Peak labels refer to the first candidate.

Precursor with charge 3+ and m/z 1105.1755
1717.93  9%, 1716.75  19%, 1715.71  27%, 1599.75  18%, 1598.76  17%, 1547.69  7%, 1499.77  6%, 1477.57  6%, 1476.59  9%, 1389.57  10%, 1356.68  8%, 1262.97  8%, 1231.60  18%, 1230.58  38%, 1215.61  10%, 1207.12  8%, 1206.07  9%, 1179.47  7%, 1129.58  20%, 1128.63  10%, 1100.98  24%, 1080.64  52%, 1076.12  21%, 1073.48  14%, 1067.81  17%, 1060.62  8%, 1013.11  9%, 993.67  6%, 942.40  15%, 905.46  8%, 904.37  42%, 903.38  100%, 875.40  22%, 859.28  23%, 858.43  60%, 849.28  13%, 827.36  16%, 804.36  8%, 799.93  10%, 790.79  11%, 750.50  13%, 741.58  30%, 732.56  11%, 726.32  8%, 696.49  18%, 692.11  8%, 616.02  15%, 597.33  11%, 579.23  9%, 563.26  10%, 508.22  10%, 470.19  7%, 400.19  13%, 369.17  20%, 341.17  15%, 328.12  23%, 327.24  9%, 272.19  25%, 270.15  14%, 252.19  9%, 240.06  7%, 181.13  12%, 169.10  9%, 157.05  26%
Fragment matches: 903.38: b9+, 858.43: y15++, 904.37: b9+ 13C, 1230.58: b12+, 741.58: b15-H2O++, 1715.71: y15+, 157.05: y1-H2O+, 272.19: y2+, 1129.58: b11+, 1716.75: y15+ 13C, 1599.75: y30++, 1231.60: b12+ 13C, 1598.76: b16+, 827.36: y6+, 616.02: b12++, 942.40: y7+, 400.19: y3+, 750.50: b15++, 1389.57: y11+, 563.26: y4+, 799.93: b16++, 1128.63: y8+, 1215.61: y9+, 1206.07: y22++, 1476.59: y12+, 804.36: b8+, 726.32: y5+, 470.19: b4-H2O+, 1547.69: y13+, 1499.77: b15+, 1477.57: y12+ 13C
Candidate: DTDRAASSVPETPTAVPAASSSSWDTYYQPR - 99%
Formula: C142H213N39O53; Mass error: -3.7 ppm; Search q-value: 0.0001; Stretches of unproven order: T2-S8, P10-E11, P13-A15, P17-A18, P30-R31

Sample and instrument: The sample under study is from Mus musculus. Sample conditions: strain: Swiss; material: brain synaptic membrane fraction; time: postnatal day 15. Cleavage enzyme: trypsin. Mass spectrometer: Orbitrap Fusion. Fragmentation method: HCD. Expect fragment mass errors of up to 0.5 m/z.